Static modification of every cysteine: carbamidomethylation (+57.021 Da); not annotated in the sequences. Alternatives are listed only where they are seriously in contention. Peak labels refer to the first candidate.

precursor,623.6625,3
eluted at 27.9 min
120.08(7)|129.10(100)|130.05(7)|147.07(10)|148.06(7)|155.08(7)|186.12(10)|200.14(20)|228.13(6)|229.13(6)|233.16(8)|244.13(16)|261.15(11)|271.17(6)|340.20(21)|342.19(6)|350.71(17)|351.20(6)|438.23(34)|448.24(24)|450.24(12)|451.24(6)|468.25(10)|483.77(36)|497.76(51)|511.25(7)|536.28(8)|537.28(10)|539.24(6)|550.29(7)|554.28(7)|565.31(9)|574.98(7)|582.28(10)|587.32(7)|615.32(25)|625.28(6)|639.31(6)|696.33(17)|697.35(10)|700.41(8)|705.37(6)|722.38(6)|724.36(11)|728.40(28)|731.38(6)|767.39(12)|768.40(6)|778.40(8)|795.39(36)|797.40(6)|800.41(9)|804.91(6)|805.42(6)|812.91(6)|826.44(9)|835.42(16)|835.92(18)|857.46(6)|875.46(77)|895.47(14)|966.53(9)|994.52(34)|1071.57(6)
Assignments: 148.06 = y1 | 261.15 = y2 | 778.40 = y7 | 875.46 = y8 | 438.23 = y8++ | 835.42 = y17++ | 200.14 = b2 | 271.17 = b3 | 895.47 = b10 | 448.24 = b10++ | 994.52 = b11 | 497.76 = b11++ | 731.38 = b16++ | 804.91 = b17++ | 130.05 = y1-H2O | 857.46 = y8-H2O | 536.28 = y11-NH3++ | 826.44 = y17-H2O++ | 537.28 = b12-H2O++ | 722.38 = b16-H2O++ | 966.53 = a11 | 340.20 = internal PGGK | 468.25 = internal PGGKQ | 615.32 = internal PGGKQF | 120.08 = immonium F | 835.92 = y17++ iso1
Best candidate: AKAGKGMHGGVPGGKQFIE
Match confidence: 0.90
Molecular formula: C82H133N25O23S; Theoretical neutral mass: 1867.9727 Da; Explained intensity: 48%; Bonds covered: 8 of 18; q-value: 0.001; Protein: Extracellular glycoprotein lacritin (LACRT, Q9GZZ8); Position in protein: 100-118; Protein's organism: Homo sapiens

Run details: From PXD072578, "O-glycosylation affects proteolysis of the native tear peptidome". Taxon: Homo sapiens. Sample details: material: tear fluid; extract: endogenous peptides (10 kDa filtrate). The peptides under study were measured in the absence of a protease digestion step. Spectra were recorded on Orbitrap Eclipse using HCD fragmentation.